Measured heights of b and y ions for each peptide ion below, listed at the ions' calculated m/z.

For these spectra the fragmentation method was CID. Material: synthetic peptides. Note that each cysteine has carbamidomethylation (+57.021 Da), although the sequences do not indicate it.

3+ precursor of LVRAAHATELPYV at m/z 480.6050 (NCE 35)
mz:185.134 int:3 [b3(2+)], mz:213.160 int:11 [b2], mz:256.171 int:2 [b5(2+)], mz:281.150 int:109 [y2],
mz:324.701 int:3 [b6(2+)], mz:360.219 int:18 [b7(2+)], mz:369.261 int:5 [b3], mz:378.202 int:275 [y3],
mz:410.743 int:11 [b8(2+)], mz:440.298 int:5 [b4], mz:465.240 int:81 [y8(2+)], mz:475.264 int:3 [b9(2+)],
mz:491.286 int:6 [y4], mz:511.335 int:3 [b5], mz:531.806 int:999 [b10(2+)], mz:536.277 int:2 [y10(2+)],
mz:580.333 int:441 [b11(2+)], mz:614.328 int:3 [y11(2+)], mz:620.329 int:6 [y5], mz:648.394 int:184 [b6],
mz:719.431 int:8 [b7], mz:721.377 int:3 [y6], mz:792.414 int:1 [y7], mz:949.521 int:6 [b9],
mz:1000.510 int:1 [y9], mz:1062.605 int:15 [b10]

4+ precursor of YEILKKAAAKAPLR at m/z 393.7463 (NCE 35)
mz:144.605 int:1 [y2(2+)], mz:175.119 int:85 [y1], mz:193.132 int:490 [y3(2+)], mz:195.467 int:2 [y5(3+)],
mz:219.147 int:6 [y6(3+)], mz:228.650 int:339 [y4(2+)], mz:259.162 int:3 [b6(3+)], mz:266.505 int:62 [y8(3+)],
mz:282.841 int:4 [b7(3+)], mz:288.203 int:212 [y2], mz:293.113 int:362 [b2], mz:306.520 int:4 [b8(3+)],
mz:324.192 int:15 [b5(2+)], mz:328.216 int:52 [y6(2+)], mz:330.199 int:12 [b9(3+)], mz:351.901 int:80 [y10(3+)],
mz:363.735 int:90 [y7(2+)], mz:372.897 int:222 [b10(3+)], mz:385.256 int:810 [y3], mz:388.239 int:2 [b6(2+)],
mz:399.253 int:170 [y8(2+)], mz:406.197 int:69 [b3], mz:423.758 int:33 [b7(2+)], mz:456.293 int:261 [y4],
mz:459.276 int:19 [b8(2+)], mz:463.301 int:150 [y9(2+)], mz:466.622 int:34 [b13(3+)], mz:470.305 int:999 [y13(3+)],
mz:494.795 int:54 [b9(2+)], mz:519.281 int:102 [b4], mz:527.348 int:249 [y10(2+)], mz:558.842 int:882 [b10(2+)],
mz:583.890 int:89 [y11(2+)], mz:584.388 int:63 [y5], mz:594.361 int:204 [b11(2+)], mz:640.432 int:6 [y12(2+)],
mz:647.376 int:9 [b5], mz:655.425 int:13 [y6], mz:699.429 int:2 [b13(2+)], mz:726.462 int:5 [y7],
mz:775.471 int:9 [b6], mz:797.499 int:6 [y8], mz:846.508 int:3 [b7], mz:917.545 int:4 [b8],
mz:925.594 int:2 [y9], mz:988.583 int:13 [b9]

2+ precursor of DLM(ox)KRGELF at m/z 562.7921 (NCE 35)
mz:166.086 int:49 [y1], mz:229.118 int:71 [b2], mz:252.628 int:4 [b4(2+)], mz:279.170 int:87 [y2],
mz:311.171 int:6 [y5(2+)], mz:359.189 int:30 [b6(2+)], mz:375.219 int:20 [y6(2+)], mz:376.154 int:102 [b3],
mz:408.213 int:20 [y3], mz:423.711 int:148 [b7(2+)], mz:448.737 int:241 [y7(2+)], mz:465.234 int:47 [y4],
mz:480.253 int:603 [b8(2+)], mz:504.249 int:13 [b4], mz:505.279 int:999 [y8(2+)], mz:621.336 int:117 [y5],
mz:660.350 int:38 [b5], mz:717.371 int:28 [b6], mz:749.430 int:156 [y6], mz:846.414 int:86 [b7],
mz:896.466 int:59 [y7], mz:1009.550 int:4 [y8]

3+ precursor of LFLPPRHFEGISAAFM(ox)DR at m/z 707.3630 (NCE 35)
mz:219.094 int:7 [y3(2+)], mz:261.160 int:170 [b2], mz:290.146 int:13 [y2], mz:328.147 int:26 [y5(2+)],
mz:374.244 int:54 [b3], mz:407.182 int:18 [y7(2+)], mz:431.258 int:35 [b7(2+)], mz:437.181 int:47 [y3],
mz:463.724 int:43 [y8(2+)], mz:492.234 int:30 [y9(2+)], mz:504.793 int:56 [b8(2+)], mz:568.349 int:59 [b5],
mz:569.314 int:113 [b9(2+)], mz:584.250 int:227 [y4], mz:597.825 int:74 [b10(2+)], mz:630.290 int:63 [y11(2+)],
mz:654.367 int:259 [b11(2+)], mz:655.287 int:256 [y5], mz:697.883 int:795 [b12(2+)], mz:698.819 int:419 [y12(2+)],
mz:724.450 int:155 [b6], mz:726.324 int:97 [y6], mz:733.401 int:74 [b13(2+)], mz:768.920 int:180 [b14(2+)],
mz:813.356 int:247 [y7], mz:825.396 int:113 [y14(2+)], mz:842.454 int:222 [b15(2+)], mz:861.509 int:51 [b7],
mz:873.923 int:999 [y15(2+)], mz:915.972 int:57 [b16(2+)], mz:926.440 int:53 [y8], mz:930.465 int:856 [y16(2+)],
mz:973.485 int:131 [b17(2+)], mz:983.461 int:111 [y9], mz:1003.999 int:42 [y17(2+)], mz:1008.578 int:10 [b8],
mz:1112.504 int:12 [y10], mz:1137.620 int:21 [b9], mz:1683.901 int:6 [b15]

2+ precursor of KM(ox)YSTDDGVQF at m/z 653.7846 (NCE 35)
mz:276.138 int:270 [b2], mz:294.145 int:260 [y2], mz:314.144 int:1 [b5(2+)], mz:393.213 int:12 [y3],
mz:429.171 int:2 [b7(2+)], mz:439.201 int:66 [b3], mz:450.235 int:18 [y4], mz:457.682 int:33 [b8(2+)],
mz:507.216 int:338 [b9(2+)], mz:526.233 int:60 [b4], mz:565.262 int:32 [y5], mz:571.245 int:999 [b10(2+)],
mz:627.281 int:132 [b5], mz:680.289 int:28 [y6], mz:742.308 int:84 [b6], mz:781.336 int:38 [y7],
mz:857.335 int:86 [b7], mz:868.368 int:41 [y8], mz:914.356 int:184 [b8], mz:1013.424 int:878 [b9],
mz:1031.432 int:29 [y9], mz:1141.483 int:99 [b10], mz:1178.467 int:1 [y10]

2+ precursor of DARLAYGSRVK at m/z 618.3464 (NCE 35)
mz:187.071 int:4 [b2], mz:246.181 int:5 [y2], mz:264.150 int:1 [b5(2+)], mz:343.172 int:22 [b3],
mz:345.682 int:1 [b6(2+)], mz:355.203 int:3 [y6(2+)], mz:374.193 int:4 [b7(2+)], mz:402.282 int:6 [y3],
mz:417.709 int:2 [b8(2+)], mz:447.264 int:41 [y8(2+)], mz:456.257 int:7 [b4], mz:489.314 int:15 [y4],
mz:495.759 int:82 [b9(2+)], mz:525.314 int:36 [y9(2+)], mz:527.294 int:16 [b5], mz:545.294 int:59 [b10(2+)],
mz:546.336 int:33 [y5], mz:560.833 int:999 [y10(2+)], mz:690.357 int:14 [b6], mz:709.399 int:24 [y6],
mz:747.378 int:21 [b7], mz:780.436 int:44 [y7], mz:834.410 int:9 [b8], mz:893.520 int:41 [y8],
mz:990.512 int:8 [b9], mz:1049.621 int:1 [y9], mz:1089.580 int:11 [b10], mz:1120.659 int:1 [y10]